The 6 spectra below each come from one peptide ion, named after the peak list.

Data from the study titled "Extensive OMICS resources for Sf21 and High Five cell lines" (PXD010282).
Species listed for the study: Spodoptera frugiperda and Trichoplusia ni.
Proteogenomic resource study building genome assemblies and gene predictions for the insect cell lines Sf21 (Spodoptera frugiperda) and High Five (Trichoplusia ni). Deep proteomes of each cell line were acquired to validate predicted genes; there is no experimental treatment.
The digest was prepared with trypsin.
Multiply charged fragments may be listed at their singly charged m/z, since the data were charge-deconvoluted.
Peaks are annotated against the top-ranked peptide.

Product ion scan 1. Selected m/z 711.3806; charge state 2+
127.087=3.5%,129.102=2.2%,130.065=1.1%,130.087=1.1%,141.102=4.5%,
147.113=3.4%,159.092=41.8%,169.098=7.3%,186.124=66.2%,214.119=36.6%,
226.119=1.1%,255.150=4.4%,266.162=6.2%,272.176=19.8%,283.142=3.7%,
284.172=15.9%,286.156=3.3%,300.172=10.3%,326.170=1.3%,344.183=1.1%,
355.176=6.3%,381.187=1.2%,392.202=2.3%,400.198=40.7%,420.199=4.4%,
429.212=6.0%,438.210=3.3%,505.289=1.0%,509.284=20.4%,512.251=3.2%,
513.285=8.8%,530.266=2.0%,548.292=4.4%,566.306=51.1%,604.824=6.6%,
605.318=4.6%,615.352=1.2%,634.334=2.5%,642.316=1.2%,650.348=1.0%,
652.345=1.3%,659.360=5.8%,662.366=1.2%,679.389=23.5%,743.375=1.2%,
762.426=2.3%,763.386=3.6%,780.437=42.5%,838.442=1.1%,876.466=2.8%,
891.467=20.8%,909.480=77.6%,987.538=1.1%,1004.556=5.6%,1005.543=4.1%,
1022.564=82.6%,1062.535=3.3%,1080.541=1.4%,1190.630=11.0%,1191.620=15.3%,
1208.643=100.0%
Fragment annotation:
* 147.113 = y1
* 284.172 = y2
* 509.284 = y4
* 566.306 = y5
* 679.389 = y6
* 780.437 = y7
* 909.480 = y8
* 1022.564 = y9
* 1208.643 = y10
* 604.824 = y10(2+)
* 214.119 = b2
* 400.198 = b3
* 513.285 = b4
* 743.375 = b6
* 129.102 = y1-18
* 130.087 = y1-17
* 266.162 = y2-18
* 662.366 = y6-17
* 762.426 = y7-18
* 891.467 = y8-18
* 1004.556 = y9-18
* 1005.543 = y9-17
* 1190.630 = y10-18
* 1191.620 = y10-17
* 838.442 = b7-18
* 186.124 = a2
* 226.119 = internal-PQ
* 272.176 = internal-WL-28
* 283.142 = internal-GPQ
* 286.156 = internal-VW
* 300.172 = internal-WL
* 326.170 = internal-LET-18
* 344.183 = internal-LET
* 420.199 = internal-GPQH
* 429.212 = internal-WLE
* 159.092 = immonium W
Best match: NVWLETLGPQHK
Certainty: very strong

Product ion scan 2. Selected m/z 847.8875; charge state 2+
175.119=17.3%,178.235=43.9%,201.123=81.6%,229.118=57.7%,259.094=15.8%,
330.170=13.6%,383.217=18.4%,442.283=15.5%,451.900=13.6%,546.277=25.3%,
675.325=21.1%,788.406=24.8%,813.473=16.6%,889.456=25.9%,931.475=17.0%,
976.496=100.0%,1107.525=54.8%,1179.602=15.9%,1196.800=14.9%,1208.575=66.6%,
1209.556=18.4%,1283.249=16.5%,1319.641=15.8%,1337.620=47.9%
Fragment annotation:
* 175.119 = y1
* 383.217 = y3
* 546.277 = y4
* 675.325 = y5
* 788.406 = y6
* 889.456 = y7
* 976.496 = y8
* 1107.525 = y9
* 1208.575 = y10
* 1337.620 = y11
* 229.118 = b2
* 201.123 = a2
* 330.170 = a3
* 259.094 = internal-EE
Best match: DLEETMSTLEYAHR
Certainty: very strong

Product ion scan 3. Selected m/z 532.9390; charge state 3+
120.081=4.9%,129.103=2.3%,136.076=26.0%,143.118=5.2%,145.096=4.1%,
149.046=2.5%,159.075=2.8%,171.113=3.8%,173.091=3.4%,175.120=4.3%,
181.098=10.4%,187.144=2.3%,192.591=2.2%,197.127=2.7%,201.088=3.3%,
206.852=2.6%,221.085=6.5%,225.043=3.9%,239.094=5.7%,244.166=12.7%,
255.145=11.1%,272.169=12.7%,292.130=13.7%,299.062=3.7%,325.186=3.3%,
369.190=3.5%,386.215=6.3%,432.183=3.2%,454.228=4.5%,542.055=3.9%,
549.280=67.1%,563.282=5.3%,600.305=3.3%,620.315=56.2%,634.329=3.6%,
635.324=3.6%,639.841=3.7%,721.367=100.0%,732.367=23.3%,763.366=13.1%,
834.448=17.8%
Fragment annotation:
* 175.120 = y1
* 272.169 = y2
* 386.215 = y3
* 549.280 = y4
* 620.315 = y5
* 721.367 = y6
* 834.448 = y7
* 292.130 = b2
* 563.282 = b5
* 634.329 = b6
* 763.366 = b7
* 255.145 = y2-17
* 369.190 = y3-17
* 432.183 = b4-18
* 145.096 = internal-TA-28
* 159.075 = internal-SA
* 173.091 = internal-TA
* 201.088 = internal-AE
* 136.076 = immonium Y
Best match: YQSALAEITAYNPR
Certainty: very strong

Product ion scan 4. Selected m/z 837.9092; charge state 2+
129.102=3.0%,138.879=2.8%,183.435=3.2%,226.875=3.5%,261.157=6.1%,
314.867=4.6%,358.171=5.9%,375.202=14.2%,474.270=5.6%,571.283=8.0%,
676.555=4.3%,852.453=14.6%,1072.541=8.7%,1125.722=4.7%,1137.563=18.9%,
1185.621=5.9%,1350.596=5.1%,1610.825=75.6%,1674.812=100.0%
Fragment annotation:
* 261.157 = y3
* 375.202 = y4
* 474.270 = y5
* 571.283 = b5
* 852.453 = b8
* 358.171 = y4-17
* 1137.563 = b11-64
* 129.102 = a2
* 1674.812 = precursor
Best match: VGREEPAISM[Oxidation]DVNGGK
Certainty: strong

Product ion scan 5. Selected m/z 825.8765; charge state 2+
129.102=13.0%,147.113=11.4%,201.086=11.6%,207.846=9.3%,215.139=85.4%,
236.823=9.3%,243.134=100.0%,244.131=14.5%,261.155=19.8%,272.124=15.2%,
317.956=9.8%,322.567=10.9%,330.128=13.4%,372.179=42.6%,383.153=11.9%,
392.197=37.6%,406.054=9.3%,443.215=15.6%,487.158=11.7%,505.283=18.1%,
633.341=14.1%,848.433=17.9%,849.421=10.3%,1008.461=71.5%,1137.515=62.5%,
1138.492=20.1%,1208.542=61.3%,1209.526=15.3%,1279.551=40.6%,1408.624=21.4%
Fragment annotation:
* 147.113 = y1
* 261.155 = y2
* 392.197 = y3
* 505.283 = y4
* 633.341 = y5
* 848.433 = y7
* 1008.461 = y8
* 1137.515 = y9
* 1208.542 = y10
* 1408.624 = y12
* 243.134 = b2
* 372.179 = b3
* 443.215 = b4
* 129.102 = y1-18
* 244.131 = y2-17
* 215.139 = a2
* 201.086 = internal-EA
* 272.124 = internal-EAA
* 330.128 = internal-EEA
Best match: LEEAAEC[Carbamidomethyl]SQQLMNK
Certainty: very strong

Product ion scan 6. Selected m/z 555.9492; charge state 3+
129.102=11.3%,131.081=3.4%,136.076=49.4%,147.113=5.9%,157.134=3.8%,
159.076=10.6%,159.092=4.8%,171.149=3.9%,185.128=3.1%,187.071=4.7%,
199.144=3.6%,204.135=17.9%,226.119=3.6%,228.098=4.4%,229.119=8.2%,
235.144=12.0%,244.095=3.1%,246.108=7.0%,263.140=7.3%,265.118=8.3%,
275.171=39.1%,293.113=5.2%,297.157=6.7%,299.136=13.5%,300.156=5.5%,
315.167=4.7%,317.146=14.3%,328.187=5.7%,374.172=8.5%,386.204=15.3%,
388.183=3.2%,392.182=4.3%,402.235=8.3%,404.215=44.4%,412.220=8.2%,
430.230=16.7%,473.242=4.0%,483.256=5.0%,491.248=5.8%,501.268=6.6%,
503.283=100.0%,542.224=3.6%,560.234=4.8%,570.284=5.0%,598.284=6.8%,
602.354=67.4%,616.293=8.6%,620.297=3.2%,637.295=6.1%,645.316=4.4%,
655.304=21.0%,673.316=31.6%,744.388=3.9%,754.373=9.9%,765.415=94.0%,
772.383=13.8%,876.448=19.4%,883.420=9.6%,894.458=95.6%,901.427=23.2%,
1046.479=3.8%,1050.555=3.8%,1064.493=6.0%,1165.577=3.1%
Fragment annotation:
* 147.113 = y1
* 204.135 = y2
* 275.171 = y3
* 404.215 = y4
* 503.283 = y5
* 602.354 = y6
* 765.415 = y7
* 894.458 = y8
* 1050.555 = y10
* 1165.577 = y11
* 159.076 = b2
* 246.108 = b3
* 317.146 = b4
* 430.230 = b5
* 501.268 = b6
* 616.293 = b7
* 673.316 = b8
* 772.383 = b9
* 901.427 = b10
* 1064.493 = b11
* 129.102 = y1-18
* 386.204 = y4-18
* 876.448 = y8-18
* 228.098 = b3-18
* 299.136 = b4-18
* 412.220 = b5-18
* 483.256 = b6-18
* 598.284 = b7-18
* 655.304 = b8-18
* 883.420 = b10-18
* 1046.479 = b11-18
* 131.081 = a2
* 402.235 = a5
* 744.388 = a9
* 157.134 = internal-AI-28
* 171.149 = internal-VV-28
* 185.128 = internal-AI
* 187.071 = internal-AD
* 199.144 = internal-VV
* 229.119 = internal-VE
* 235.144 = internal-YV-28
* 244.095 = internal-ADG
* 263.140 = internal-YV
* 265.118 = internal-EY-28
* 293.113 = internal-EY
* 300.156 = internal-IAD
* 328.187 = internal-VVE
* 374.172 = internal-VEY-18
* 392.182 = internal-VEY
* 491.248 = internal-VEYV
* 136.076 = immonium Y
Best match: TGSAIADGVEYVVEAGK
Certainty: very strong